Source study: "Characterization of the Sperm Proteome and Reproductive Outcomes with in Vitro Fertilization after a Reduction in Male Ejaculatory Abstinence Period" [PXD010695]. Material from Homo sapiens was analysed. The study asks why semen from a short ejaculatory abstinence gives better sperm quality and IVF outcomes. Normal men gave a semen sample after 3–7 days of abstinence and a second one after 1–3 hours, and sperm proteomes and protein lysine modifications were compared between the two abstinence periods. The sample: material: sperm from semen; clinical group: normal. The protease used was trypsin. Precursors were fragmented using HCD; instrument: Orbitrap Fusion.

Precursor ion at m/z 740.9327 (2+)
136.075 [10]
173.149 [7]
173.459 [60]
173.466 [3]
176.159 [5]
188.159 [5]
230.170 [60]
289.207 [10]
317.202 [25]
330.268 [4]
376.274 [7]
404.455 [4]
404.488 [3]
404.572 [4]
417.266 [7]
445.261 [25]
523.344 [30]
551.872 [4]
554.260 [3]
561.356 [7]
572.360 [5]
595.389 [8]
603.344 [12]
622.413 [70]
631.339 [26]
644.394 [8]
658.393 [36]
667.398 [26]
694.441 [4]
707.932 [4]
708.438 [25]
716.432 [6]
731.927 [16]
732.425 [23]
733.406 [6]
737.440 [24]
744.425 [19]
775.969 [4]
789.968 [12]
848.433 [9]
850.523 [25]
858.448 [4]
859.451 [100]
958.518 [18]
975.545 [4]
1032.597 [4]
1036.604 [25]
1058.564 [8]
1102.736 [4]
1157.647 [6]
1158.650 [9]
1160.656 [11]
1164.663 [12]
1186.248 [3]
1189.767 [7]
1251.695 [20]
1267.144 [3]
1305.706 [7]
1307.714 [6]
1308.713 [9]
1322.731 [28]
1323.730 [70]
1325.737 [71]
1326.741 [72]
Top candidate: [+229.1629]-SQWLDVK[+229.1629]F
Confidence: 0.99
Runners-up: nothing close
Elemental formula: C65[13C]8H111N13[15N]2O17; Monoisotopic mass: 1479.8491 Da; Error: +1.1 ppm; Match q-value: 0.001; Source protein: Glutathione S-transferase Mu 3 (GSTM3, P21266); Protein positions: 48-55; Organism: Homo sapiens; Neutral mass: 1479.851 Da; Cleavage: one end was not made by the enzyme; Order not shown by the fragments: none
Annotated peaks: cleaved tag = 230.17; a1 = 289.21; b1 = 317.20; a2 = 417.27; b2 = 445.26; y2 = 523.34; int. DVK[+229.1629] = 572.36; a3 = 603.34; y3 = 622.41; b3 = 631.34; b7^2 = 658.39; a4 = 716.43; precursor-H2O^2 = 731.93; precursor-NH3^2 = 732.43; y4 = 737.44; b4 = 744.43; y5 = 850.52; b5 = 859.45; b6 = 958.52; y6 = 1036.60; y7 = 1164.66